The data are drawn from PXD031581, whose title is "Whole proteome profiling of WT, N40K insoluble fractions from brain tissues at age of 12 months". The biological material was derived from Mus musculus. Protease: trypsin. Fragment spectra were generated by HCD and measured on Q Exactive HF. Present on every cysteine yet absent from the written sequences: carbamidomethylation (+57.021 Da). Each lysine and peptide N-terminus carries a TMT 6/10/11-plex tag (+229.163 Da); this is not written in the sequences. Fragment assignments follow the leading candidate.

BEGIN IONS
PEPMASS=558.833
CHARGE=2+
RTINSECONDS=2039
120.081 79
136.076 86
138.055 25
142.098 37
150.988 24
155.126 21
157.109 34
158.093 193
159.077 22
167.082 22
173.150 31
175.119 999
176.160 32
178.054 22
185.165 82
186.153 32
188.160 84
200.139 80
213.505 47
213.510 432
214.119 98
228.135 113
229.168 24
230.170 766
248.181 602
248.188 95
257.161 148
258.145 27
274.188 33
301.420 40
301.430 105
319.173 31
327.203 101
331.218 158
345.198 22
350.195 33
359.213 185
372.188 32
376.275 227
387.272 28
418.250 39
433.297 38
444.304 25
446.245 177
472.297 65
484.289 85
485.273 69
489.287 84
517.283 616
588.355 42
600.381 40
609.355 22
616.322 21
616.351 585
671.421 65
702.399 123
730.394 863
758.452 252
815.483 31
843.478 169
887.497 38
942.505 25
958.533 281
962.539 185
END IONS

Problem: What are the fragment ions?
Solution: 175.12 y1+ +R, 274.19 y2+ +V, 387.27 y3+ +L, 600.38 y5+ +VN, 671.42 y6+ +A, 758.45 y7+ +S, 359.21 b1+ +E, 446.25 b2+ +S, 517.28 b3+ +A, 616.35 b4+ +V, 730.39 b5+ +N, 843.48 b6+ +L, 157.11 y1-H2O+, 158.09 y1-NH3+, 257.16 y2-NH3+, 484.29 y4-NH3+, 331.22 a1+, 418.25 a2+, 489.29 a3+, 588.36 a4+, 702.40 a5+, 815.48 a6+, 159.08 internal SA, 200.14 internal NL-CO, 214.12 internal VN, 228.14 internal NL, 258.15 internal SAV, 327.20 internal VNL, 372.19 internal SAVN, 230.17 whole tag

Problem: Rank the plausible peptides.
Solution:
1. ESAVNLVR (very high, 99%)

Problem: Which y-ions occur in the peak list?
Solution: y1, y2, y3, y5, y6 and y7.

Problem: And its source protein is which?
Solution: Protein phosphatase 1 regulatory subunit 12B (Ppp1r12b, Q8BG95), residues 514 to 521.